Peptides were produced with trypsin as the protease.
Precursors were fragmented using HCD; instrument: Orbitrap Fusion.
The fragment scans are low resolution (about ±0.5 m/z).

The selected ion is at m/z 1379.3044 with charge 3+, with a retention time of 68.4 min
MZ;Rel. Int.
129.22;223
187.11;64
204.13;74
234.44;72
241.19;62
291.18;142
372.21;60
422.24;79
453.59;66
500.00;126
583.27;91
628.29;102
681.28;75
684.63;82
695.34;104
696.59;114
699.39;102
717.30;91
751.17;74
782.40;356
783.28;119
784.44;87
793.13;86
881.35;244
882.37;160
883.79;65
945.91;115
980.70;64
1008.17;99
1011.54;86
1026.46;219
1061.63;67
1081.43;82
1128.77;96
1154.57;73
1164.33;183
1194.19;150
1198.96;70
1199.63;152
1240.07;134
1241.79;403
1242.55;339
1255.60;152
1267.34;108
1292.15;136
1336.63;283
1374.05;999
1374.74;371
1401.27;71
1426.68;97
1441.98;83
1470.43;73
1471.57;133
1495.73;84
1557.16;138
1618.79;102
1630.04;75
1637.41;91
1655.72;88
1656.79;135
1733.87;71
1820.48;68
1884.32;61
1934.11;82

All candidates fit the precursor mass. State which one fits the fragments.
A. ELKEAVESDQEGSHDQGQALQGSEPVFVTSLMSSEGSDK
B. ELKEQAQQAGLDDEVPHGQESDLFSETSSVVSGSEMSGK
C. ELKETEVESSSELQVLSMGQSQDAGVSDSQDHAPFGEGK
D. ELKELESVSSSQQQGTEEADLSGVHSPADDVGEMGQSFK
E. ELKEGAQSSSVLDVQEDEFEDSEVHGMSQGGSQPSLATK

B fits best. b and y ions with a match: 4 for A, 20 for B, 3 for C, 6 for D and 5 for E.

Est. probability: 0.99
Fragment assignments: y2 at 204.13, y3 at 291.18, y4 at 422.24, y7 at 695.34, y8 at 782.40, y9 at 881.35, y12 at 1154.57, y13 at 1255.60, y15 at 1471.57, y16 at 1618.79, y24²⁺ at 1241.79, y28²⁺ at 1470.43, y32²⁺ at 1655.72, y38³⁺ at 1336.63, b4 at 500.00, b5 at 628.29, b6 at 699.39, b9 at 1026.46, b13 at 1426.68, y2-NH3 at 187.11, b6-H2O at 681.28, b16-H2O at 1733.87, b22-H2O²⁺ at 1194.19, y8 13C at 783.28, y9 13C at 882.37